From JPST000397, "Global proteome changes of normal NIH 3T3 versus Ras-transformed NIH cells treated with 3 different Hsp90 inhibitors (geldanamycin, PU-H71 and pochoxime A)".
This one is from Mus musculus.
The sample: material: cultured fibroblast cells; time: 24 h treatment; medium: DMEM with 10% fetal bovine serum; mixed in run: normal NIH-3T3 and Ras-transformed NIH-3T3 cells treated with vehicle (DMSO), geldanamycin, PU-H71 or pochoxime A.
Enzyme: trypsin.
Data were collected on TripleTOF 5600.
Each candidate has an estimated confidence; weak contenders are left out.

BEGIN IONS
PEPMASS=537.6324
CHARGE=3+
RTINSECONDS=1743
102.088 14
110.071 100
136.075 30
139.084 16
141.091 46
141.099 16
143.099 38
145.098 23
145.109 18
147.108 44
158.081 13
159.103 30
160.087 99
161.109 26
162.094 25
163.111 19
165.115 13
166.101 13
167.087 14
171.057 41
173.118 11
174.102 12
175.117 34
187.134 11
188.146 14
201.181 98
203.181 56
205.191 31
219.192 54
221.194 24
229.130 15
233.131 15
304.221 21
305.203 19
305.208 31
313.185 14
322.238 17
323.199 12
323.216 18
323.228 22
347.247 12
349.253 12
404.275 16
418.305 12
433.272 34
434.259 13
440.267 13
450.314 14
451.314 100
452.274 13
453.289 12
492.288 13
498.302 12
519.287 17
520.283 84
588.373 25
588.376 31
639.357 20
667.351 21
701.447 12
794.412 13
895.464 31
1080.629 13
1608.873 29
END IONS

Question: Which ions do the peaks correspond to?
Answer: {"y1": 451.314, "y2": 588.376, "b1": 452.274, "b5": 895.464, "imm(H)": 110.071}

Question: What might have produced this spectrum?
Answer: (itraq8)-FNDVDQHK(itraq8)
Certainty: very likely
Alternatives: nothing close

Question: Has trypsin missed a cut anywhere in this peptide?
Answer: No, none.